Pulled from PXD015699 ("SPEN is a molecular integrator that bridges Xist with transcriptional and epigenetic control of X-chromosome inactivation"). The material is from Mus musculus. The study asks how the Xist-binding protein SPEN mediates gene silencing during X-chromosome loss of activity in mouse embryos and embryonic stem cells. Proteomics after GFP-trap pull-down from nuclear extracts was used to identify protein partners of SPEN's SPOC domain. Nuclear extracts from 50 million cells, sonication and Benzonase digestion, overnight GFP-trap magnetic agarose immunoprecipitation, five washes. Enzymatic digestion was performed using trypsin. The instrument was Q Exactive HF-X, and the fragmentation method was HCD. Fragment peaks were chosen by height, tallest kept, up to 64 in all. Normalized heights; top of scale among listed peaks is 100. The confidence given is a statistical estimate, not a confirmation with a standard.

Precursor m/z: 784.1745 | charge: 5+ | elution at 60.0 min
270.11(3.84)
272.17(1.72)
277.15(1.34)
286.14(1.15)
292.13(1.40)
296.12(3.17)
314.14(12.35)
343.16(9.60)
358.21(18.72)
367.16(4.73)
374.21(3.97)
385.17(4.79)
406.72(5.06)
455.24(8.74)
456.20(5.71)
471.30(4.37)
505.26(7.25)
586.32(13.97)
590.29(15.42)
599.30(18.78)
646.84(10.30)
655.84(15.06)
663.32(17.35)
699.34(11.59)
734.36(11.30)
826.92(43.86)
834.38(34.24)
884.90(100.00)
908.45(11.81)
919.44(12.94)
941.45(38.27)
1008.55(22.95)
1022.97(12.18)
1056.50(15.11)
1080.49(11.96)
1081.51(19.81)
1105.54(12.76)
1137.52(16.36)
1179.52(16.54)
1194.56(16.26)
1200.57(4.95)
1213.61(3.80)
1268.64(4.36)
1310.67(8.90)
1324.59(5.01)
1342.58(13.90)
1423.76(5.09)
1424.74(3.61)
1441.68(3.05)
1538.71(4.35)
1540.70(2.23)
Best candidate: GYPDTAALENRQTIINDYITSQQMHHNAASAMAQR - 90%
Modifications: none | Calculated monoisotopic mass: 3915.8381 Da | Explained intensity: 49% | Bond coverage: 14 of 34 | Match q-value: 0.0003 | From protein: Nuclear receptor corepressor 2 (Ncor2, Q9WU42) | Species: Mus musculus | Neutral mass: 3915.836 Da | Stretches of unproven order: G1-P3, D4-I15, S21-Q23, M24-H25, N27-A28, S30-A31, A33-R35
Labelled peaks:
* 884.90 = y16++
* 941.45 = y17++
* 834.38 = y15++
* 663.32 = y6+
* 1137.52 = y20++
* 1056.50 = y10+
* 919.44 = y9+
* 314.14 = int. PDT
* 1022.97 = y18++
* 1080.49 = y19++
* 734.36 = y7+
* 343.16 = int. IND
* 505.26 = y4+
* 1324.59 = y12+
* 1200.57 = y32+++
* 385.17 = int. PDTA
* 374.21 = y3+
* 296.12 = int. PDT-H2O
* 277.15 = int. YI